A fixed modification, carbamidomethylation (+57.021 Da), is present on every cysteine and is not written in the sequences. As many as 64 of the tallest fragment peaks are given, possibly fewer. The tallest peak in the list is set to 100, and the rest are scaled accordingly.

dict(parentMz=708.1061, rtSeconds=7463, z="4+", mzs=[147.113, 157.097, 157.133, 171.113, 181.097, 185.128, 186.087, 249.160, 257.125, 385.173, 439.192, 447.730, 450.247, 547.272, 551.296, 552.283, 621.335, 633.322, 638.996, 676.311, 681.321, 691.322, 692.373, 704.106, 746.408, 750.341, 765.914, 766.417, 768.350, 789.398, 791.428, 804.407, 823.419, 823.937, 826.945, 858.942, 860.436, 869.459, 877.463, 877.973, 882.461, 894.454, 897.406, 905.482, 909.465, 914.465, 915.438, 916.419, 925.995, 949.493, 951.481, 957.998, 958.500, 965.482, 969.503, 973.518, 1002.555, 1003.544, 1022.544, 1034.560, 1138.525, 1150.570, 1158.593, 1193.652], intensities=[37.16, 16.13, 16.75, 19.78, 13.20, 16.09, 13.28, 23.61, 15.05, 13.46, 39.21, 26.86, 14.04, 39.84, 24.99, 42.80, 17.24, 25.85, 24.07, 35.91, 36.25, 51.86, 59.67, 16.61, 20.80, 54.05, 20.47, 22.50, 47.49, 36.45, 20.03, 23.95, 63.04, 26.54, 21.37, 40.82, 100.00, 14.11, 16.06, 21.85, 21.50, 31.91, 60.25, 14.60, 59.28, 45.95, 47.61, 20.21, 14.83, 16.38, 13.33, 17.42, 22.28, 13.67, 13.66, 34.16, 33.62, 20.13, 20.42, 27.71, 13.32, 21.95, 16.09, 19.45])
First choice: DSVHLESFPTADLSM[Oxidation]LRPELEEAVK
Confidence: 99%
Modified residues: oxidation on M15
Formula: C123H197N31O43S
Calculated monoisotopic mass: 2828.3902 Da
Error: +1.8 ppm
Bond coverage: 12 of 24
Precursor neutral mass: 2828.395 Da
Labelled peaks:
| m/z | ion |
|---|---|
| 147.113 | y1 |
| 385.173 | PTAD internal |
| 439.192 | b4 |
| 552.283 | b5 |
| 638.996 | y17+++ |
| 681.321 | b6 |
| 750.341 | b14++ |
| 765.914 | y13++ |
| 766.417 | y13++ isotope |
| 768.350 | b7 |
| 791.428 | y14-CH4SO++ |
| 823.419 | y14++ |
| 826.945 | y15-CH4SO++ |
| 858.942 | y15++ |
| 877.463 | y16-CH4SO++ |
| 877.973 | y16-CH4SO++ isotope |
| 897.406 | b8-H2O |
| 909.465 | y16++ |
| 914.465 | y8 |
| 915.438 | b8 |
| 925.995 | y17-CH4SO++ |
| 949.493 | y17-NH3++ |
| 957.998 | y17++ |
| 958.500 | y17++ isotope |
| 1022.544 | y18-H2O++ |

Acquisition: Proteolytic enzyme: trypsin. Note that fragmentation was by HCD.